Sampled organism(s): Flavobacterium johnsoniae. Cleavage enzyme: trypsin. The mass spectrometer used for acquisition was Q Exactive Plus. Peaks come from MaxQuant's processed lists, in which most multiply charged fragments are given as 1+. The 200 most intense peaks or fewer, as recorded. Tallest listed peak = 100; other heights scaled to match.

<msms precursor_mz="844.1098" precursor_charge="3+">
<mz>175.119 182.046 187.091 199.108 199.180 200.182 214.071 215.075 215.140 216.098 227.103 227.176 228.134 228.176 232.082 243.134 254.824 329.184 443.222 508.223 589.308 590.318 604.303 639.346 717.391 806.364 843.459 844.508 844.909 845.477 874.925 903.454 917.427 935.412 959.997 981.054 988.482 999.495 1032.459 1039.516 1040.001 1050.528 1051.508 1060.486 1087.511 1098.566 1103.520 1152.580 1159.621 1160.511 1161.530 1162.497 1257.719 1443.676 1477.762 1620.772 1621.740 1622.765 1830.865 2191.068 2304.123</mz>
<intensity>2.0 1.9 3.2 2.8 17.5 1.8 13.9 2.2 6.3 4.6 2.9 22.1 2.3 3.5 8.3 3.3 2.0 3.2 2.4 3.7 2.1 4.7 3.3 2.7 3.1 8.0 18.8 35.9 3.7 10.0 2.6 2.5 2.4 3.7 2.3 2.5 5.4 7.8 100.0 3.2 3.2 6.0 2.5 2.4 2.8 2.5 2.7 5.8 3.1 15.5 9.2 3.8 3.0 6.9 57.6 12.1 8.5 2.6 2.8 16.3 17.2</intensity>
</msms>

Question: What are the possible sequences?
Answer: ILINTGGLKPSYLGAPESDRVSQD
Reliability: 99%

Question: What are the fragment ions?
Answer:
ion	m/z
y9	1032.459
b2	227.176
a2	199.180
y22	2304.123
y21	2191.068
y11	1160.511
y15	1620.772
y7	806.364
y22++	1152.580
y19++	988.482
NT internal	216.098
y9-NH3++	508.223
y8	935.412
y5	604.303
INT internal	329.184
b12	1257.719
PE internal	227.103
PE-CO internal	199.108
y21-NH3++	1087.511
y16++	874.925
IN internal	228.134
y18++	959.997
a2 13C	200.182

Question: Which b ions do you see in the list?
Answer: b2 and b12.